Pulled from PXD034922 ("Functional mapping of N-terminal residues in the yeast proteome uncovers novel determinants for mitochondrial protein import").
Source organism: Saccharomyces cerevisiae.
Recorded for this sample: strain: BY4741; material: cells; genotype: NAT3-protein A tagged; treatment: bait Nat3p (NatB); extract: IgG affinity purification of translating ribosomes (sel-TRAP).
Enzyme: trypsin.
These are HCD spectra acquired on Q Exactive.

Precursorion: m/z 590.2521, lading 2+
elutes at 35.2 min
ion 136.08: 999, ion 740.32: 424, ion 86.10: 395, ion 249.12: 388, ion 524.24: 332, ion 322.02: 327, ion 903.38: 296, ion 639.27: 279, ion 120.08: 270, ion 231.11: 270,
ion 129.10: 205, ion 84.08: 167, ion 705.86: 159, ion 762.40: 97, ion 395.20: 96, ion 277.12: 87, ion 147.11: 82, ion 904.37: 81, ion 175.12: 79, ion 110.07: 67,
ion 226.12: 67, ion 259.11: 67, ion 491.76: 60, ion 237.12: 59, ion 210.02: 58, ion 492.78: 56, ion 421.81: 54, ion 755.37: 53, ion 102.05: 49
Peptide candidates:
* EFYTDEGYR 99%
Modifications: none; Calculated monoisotopic mass: 1178.4880 Da; Intensity explained: 60%; Bonds covered: 6 of 8; Protein: Putative transcriptional regulatory protein YJL206C (YJL206C, P39529); Protein positions: 261-269; Protein's organism: Saccharomyces cerevisiae; Measured neutral mass: 1178.490 Da
Labelled peaks: y1 (175.12) | y3 (395.20) | y4 (524.24) | y5 (639.27) | y6 (740.32) | y7 (903.38) | b2 (277.12) | b2-18 (259.11) | a1 (102.05) | a2 (249.12) | imm F (120.08) | imm Y (136.08)